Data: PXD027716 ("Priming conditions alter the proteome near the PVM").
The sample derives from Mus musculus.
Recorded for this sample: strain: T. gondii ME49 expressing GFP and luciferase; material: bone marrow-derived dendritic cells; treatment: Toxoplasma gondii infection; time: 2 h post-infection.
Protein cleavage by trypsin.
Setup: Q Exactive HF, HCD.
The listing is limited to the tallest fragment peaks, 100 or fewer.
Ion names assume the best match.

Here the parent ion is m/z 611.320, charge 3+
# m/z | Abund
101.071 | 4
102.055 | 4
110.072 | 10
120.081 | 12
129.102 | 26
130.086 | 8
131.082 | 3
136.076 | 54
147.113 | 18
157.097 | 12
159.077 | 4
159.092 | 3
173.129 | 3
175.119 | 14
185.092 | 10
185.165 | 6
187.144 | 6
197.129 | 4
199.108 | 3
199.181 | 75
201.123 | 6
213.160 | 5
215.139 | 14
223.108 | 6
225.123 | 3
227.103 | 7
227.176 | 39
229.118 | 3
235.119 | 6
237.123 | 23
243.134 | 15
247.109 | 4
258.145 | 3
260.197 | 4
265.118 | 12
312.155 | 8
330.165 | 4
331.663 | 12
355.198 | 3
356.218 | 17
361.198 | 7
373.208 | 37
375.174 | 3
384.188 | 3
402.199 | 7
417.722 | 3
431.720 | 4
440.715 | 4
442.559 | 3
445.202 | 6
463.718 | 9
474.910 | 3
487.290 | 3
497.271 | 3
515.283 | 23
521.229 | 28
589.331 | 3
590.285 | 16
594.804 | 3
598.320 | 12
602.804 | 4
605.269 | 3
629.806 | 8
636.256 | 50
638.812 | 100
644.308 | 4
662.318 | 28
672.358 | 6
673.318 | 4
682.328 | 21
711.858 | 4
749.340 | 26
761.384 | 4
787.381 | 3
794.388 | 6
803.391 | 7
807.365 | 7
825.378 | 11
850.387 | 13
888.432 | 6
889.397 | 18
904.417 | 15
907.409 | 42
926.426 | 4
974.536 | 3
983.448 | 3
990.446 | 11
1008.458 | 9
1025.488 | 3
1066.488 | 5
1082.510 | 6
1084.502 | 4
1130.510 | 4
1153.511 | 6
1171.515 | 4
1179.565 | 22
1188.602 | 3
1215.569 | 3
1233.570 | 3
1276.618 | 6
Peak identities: 147.11 y1; 373.21 y3; 672.36 y6; 787.38 y7; 888.43 y8; 1025.49 y9; 1082.51 y10; 1179.57 y11; 590.29 y11++; 1276.62 y12; 638.81 y12++; 682.33 y13++; 803.39 y15++; 227.18 b2; 356.22 b3; 129.10 y1-H2O; 130.09 y1-NH3; 258.15 y2-H2O; 355.20 y3-H2O; 1008.46 y9-NH3; 629.81 y12-H2O++; 673.32 y13-H2O++; 794.39 y15-H2O++; 199.18 a2; 312.16 internal-ELS-H2O; 330.17 internal-ELS; 605.27 internal-PPGHTD; 102.06 Imm-E; 110.07 Imm-H
Proposed peptides:
1. LLELSPPGHTDEGLPEK	99%
Intensity explained: 42%
Backbone bonds with an ion: 12 of 16
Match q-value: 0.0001
From protein: E3 ubiquitin-protein ligase RNF213 (Rnf213, E9Q555)
Taxon: Mus musculus
Residues the ladder does not order: E12-L14, P15-E16
Likely also present: KGTDIM(ox)YTGTLDC(cam)WR (3+, m/z 611.62): 175.12 y1; 361.20 y2; 402.20 b4; 515.28 b5; 521.23 y3; 636.26 y4; 662.32 b6; 749.34 y5; 825.38 b7; 850.39 y6; 907.41 y7; 926.43 b8; 983.45 b9; 1084.50 b10; 1171.52 y9